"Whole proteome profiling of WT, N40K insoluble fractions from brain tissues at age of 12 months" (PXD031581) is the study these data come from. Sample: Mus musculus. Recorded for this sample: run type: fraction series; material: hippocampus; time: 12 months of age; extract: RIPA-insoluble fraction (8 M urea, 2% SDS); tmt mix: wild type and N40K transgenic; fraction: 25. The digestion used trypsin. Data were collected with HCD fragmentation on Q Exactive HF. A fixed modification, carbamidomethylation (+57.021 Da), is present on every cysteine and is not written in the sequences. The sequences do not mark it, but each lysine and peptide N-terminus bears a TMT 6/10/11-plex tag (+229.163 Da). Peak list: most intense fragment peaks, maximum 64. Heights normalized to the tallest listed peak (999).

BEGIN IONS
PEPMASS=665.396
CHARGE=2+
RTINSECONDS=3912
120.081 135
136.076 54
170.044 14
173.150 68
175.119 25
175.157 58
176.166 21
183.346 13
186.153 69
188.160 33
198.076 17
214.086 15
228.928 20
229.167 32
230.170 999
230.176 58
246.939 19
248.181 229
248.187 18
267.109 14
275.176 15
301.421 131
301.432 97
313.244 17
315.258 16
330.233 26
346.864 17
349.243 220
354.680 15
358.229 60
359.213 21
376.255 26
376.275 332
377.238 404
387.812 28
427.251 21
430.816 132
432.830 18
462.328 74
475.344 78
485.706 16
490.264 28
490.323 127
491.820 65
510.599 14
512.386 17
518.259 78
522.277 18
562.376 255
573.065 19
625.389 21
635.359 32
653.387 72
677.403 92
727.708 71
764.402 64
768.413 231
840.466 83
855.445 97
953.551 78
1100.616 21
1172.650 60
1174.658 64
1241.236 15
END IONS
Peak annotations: 120.081 immonium F, 136.076 immonium Y, 230.170 intact tag, 349.243 a1, 376.275 y1, 377.238 b1, 462.328 a2, 475.344 y2, 490.323 b2, 562.376 y3, 625.389 a3, 653.387 b3, 677.403 y4, 768.413 b4, 840.466 y5, 855.445 b5, 953.551 y6
Sequence: FIYDSVK
Conf.: 99%
Alternatives: none
Modified residues: only the fixed ones; Matched intensity: 63%; Cleavages seen: 6 of 6; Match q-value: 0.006; Taxon: Mus musculus; Peptide ends: one end was not made by the enzyme